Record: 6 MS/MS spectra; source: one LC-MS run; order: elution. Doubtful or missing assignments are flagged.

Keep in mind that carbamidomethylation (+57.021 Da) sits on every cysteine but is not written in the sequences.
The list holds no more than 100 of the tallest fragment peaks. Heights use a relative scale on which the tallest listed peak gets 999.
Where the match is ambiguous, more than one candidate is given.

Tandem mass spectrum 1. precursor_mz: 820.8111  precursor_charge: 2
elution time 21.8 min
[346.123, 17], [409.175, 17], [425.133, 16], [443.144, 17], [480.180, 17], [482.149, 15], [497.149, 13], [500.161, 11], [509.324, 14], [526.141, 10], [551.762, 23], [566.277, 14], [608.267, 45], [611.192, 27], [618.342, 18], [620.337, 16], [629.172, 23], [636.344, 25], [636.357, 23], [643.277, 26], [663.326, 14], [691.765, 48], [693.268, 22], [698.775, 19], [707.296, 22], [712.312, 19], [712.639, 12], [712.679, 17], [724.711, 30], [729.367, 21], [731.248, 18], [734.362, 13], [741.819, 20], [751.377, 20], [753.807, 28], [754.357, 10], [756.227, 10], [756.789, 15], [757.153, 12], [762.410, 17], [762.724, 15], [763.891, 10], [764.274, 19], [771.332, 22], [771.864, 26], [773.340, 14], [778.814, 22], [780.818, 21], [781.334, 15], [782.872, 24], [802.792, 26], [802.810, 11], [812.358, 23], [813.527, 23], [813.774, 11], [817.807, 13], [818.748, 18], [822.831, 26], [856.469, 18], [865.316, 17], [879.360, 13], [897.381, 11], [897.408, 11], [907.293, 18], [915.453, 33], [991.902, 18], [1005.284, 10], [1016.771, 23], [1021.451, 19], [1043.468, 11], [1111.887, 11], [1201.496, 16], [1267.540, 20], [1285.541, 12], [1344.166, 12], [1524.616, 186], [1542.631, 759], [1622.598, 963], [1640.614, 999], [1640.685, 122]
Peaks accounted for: 636.344: y5 | 751.377: y6 +D | 1043.468: y8 +EY | 608.267: y10 2+ +DG | 691.765: y11 2+ +S(+79.97) | 1005.284: b8 | 618.342: y5-H2O | 897.408: y7-NH3 | 707.296: y12-H3PO4 2+ | 443.144: b4-H3PO4 | 500.161: b5-H3PO4 | 907.293: b8-H3PO4 | 698.775: b12-H3PO4 2+ | 1640.614: p
Putative IDs:
1) EES(+79.97)DGEYDEFGRK, 90%
Formula: C65H94N17O31P

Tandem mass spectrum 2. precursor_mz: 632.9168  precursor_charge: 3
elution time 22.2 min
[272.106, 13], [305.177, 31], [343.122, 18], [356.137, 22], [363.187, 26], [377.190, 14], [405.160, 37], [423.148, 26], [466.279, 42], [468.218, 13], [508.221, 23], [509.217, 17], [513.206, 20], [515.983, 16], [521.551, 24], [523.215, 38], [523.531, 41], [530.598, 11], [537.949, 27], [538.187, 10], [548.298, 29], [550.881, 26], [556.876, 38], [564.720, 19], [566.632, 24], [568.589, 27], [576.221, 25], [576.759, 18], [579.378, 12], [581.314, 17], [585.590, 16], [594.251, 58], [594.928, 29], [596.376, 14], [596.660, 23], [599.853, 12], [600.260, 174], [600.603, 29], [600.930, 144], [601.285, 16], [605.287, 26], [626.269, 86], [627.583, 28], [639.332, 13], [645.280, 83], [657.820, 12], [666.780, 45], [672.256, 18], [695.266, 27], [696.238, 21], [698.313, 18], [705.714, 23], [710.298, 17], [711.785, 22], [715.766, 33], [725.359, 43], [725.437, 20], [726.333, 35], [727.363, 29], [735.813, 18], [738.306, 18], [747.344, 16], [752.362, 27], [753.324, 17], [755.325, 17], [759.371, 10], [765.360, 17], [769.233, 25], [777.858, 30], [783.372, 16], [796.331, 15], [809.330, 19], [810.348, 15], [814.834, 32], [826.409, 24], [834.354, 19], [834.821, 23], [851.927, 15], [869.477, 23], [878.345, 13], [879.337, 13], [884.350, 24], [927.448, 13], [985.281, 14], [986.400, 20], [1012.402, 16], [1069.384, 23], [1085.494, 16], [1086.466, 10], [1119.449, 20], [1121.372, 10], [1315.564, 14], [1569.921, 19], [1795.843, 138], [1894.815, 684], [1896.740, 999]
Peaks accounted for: 508.221: y4 | 645.280: y5 +H | 1012.402: y8 +SS(+79.97)L | 672.256: y11 2+ +DSE | 715.766: y12 2+ +S | 834.821: y14 2+ +TH | 695.266: b12 2+ | 666.780: y12-H3PO4 2+ | 738.306: b7-H2O | 1121.372: b10-H2O | 755.325: b14-H3PO4 2+ | 600.260: p-H3PO4 3+ | 1896.740: p
Putative IDs:
1) DLTHSDSESS(+79.97)LHMSDR, 45%
2) DLTHSDSES(+79.97)SLHMSDR, 35%
3) DLTHSDS(+79.97)ESSLHMSDR, 5%
These differ only in where the modification sits.

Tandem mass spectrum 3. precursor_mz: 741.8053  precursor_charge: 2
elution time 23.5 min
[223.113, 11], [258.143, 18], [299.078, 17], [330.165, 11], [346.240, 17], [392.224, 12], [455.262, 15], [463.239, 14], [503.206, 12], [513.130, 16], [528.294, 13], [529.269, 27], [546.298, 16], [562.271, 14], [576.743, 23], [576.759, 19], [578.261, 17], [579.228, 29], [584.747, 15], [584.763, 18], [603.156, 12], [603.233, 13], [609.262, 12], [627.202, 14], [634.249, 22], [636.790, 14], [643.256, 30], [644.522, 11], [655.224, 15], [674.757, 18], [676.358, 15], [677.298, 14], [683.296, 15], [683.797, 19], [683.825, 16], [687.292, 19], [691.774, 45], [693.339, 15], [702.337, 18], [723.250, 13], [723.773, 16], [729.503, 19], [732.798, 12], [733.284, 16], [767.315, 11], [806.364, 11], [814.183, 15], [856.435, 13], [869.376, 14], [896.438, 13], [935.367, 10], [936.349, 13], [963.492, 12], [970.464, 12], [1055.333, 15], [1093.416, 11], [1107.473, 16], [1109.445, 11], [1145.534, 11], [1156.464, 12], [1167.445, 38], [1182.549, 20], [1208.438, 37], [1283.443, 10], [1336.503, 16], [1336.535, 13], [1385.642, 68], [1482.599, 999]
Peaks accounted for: 546.298: y4 | 856.435: y6 +YF | 970.464: y8 +GG | 513.130: b4 | 1093.416: b9 | 1208.438: b10 +D | 1336.503: b11 +Q | 258.143: y2-NH3 | 528.294: y4-H2O | 529.269: y4-NH3 | 896.438: y7-NH3 | 732.798: p-H2O 2+ | 733.284: p-NH3 2+ | 1482.599: p
Putative IDs:
1) (-17.03)-QGTY(+79.97)GGYFRDQK, 90%
Formula: C63H88N17O23P

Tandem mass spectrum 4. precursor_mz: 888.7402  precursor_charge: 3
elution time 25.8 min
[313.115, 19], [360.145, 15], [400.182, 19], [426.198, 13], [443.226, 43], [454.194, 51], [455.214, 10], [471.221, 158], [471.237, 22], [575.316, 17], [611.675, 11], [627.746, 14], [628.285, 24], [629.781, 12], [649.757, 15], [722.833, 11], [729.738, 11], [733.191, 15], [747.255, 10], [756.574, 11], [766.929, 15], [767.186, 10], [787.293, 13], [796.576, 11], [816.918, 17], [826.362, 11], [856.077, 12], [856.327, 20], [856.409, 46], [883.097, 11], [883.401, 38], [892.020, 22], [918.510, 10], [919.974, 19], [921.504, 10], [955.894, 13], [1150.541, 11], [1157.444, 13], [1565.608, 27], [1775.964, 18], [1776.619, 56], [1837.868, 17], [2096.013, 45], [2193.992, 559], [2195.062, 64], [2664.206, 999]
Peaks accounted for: 575.316: y5 | 628.285: y11 2+ | 2193.992: y20 | 471.221: b5 | 826.362: b8 +PEE | 1150.541: b11 +QPV | 2096.013: y20-H3PO4 | 454.194: b5-NH3 | 443.226: a5 | 856.077: p-H3PO4 3+ | 2664.206: p | 400.182: internal GDNI
Putative IDs:
1) AGDNIPEEQPVASTPTTVS(+79.97)DGENKK, 30%
2) AGDNIPEEQPVASTPTT(+79.97)VSDGENKK, 15%
3) AGDNIPEEQPVASTPT(+79.97)TVSDGENKK, 10%
These differ only in where the modification sits.

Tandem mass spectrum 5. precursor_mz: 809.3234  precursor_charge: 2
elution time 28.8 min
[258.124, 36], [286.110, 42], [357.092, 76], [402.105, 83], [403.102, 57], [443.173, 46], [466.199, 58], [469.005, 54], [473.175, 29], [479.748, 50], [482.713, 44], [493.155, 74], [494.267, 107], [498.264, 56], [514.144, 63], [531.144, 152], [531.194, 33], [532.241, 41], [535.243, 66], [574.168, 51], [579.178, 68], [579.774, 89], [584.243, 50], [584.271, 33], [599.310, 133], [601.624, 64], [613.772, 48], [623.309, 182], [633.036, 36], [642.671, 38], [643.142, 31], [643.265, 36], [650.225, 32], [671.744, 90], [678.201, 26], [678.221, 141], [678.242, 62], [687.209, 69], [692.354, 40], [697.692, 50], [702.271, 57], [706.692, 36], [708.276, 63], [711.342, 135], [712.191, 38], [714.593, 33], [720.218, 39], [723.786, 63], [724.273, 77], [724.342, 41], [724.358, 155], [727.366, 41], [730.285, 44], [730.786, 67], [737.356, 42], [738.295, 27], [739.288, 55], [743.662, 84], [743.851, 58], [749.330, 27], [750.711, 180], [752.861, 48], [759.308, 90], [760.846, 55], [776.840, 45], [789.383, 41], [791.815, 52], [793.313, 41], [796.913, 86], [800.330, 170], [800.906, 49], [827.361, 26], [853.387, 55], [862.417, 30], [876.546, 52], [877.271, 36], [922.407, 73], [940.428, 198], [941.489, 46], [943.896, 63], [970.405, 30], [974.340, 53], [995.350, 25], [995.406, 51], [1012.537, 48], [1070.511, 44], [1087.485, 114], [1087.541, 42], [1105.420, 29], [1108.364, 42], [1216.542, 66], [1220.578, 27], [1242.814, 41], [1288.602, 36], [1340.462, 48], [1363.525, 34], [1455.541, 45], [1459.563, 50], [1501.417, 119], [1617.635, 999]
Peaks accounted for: 494.267: y4 | 623.309: y5 +E | 724.358: y6 +T | 853.387: y7 +E | 940.428: y8 +S | 1087.485: y9 +F | 1216.542: y10 +E | 1459.563: y11 +Y(+79.97) | 730.285: y11 2+ | 402.105: b3 +SAY(+79.97) | 531.144: b4 +E | 678.221: b5 +F | 995.350: b8 +SET | 922.407: y8-H2O | 535.243: y9-H2O 2+ | 1340.462: b11-H2O | 650.225: a5 | 800.330: p-H2O 2+ | 1617.635: p | 730.786: y11 2+ isotope
Putative IDs:
1) SAY(+79.97)EFSETESM(+15.99)LK, 99%
Formula: C66H101N14O29PS | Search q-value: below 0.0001

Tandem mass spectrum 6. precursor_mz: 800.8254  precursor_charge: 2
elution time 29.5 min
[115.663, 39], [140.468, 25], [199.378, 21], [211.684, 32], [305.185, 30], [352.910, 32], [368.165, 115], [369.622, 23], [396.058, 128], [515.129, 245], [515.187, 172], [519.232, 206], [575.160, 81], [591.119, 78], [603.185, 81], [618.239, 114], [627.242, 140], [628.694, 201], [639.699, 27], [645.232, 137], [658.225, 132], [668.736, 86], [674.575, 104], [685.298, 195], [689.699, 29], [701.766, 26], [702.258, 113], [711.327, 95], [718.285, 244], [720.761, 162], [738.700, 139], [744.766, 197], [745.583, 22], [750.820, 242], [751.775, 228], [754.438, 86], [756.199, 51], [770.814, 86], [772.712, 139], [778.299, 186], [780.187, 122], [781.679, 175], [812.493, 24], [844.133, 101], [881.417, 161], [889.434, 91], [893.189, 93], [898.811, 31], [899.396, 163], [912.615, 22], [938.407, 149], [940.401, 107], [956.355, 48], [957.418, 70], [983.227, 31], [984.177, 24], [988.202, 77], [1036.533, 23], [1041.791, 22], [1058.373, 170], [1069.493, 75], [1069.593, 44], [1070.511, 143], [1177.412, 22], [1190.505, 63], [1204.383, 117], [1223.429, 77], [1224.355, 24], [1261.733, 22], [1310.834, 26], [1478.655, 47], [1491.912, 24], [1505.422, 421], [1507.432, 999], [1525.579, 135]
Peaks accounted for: 899.396: y7 | 1069.493: y9 +LG | 645.232: b5 | 702.258: b6 +G | 938.407: y8-H2O | 1223.429: b10-NH3
Putative IDs:
1) YS(+79.97)SNLGNFNYGER, 40%
2) YSS(+79.97)NLGNFNYGER, 30%
3) Y(+79.97)SSNLGNFNYGER, 20%
These differ only in where the modification sits.

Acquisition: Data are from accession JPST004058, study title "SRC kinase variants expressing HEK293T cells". Source species: Homo sapiens. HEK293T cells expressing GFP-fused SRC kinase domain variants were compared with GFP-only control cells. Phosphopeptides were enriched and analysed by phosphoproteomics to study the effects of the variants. Sample conditions: strain: HEK293T; material: cell lysate; extract: TiO2 phosphopeptide enrichment. The protease here was trypsin.